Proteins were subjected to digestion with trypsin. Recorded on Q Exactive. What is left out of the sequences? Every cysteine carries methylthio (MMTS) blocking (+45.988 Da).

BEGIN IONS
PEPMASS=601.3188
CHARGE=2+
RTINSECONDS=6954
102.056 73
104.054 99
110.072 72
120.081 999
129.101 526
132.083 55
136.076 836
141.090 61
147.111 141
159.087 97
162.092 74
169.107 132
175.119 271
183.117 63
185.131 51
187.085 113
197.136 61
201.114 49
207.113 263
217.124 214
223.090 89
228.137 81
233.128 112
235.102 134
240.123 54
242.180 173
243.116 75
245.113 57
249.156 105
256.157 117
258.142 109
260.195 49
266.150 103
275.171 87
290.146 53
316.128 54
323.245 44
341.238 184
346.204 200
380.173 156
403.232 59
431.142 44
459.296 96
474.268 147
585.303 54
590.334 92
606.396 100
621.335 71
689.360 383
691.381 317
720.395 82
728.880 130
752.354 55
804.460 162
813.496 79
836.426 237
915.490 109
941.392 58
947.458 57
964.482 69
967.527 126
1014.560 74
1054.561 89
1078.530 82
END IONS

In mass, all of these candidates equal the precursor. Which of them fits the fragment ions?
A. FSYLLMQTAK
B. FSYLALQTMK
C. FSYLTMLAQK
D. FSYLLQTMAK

Selected: C, FSYLTMLAQK.

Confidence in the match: very strong, 99%
Matched peaks: imm. M at 104.054; imm. F at 120.081; y1-H2O at 129.101; imm. Y at 136.076; y1 at 147.111; a2 at 207.113; y2-NH3 at 258.142; y2 at 275.171; y3 at 346.204; y4 at 459.296; y5 at 590.334; y6 at 691.381; y7 at 804.460; y8 at 967.527; y9 at 1054.561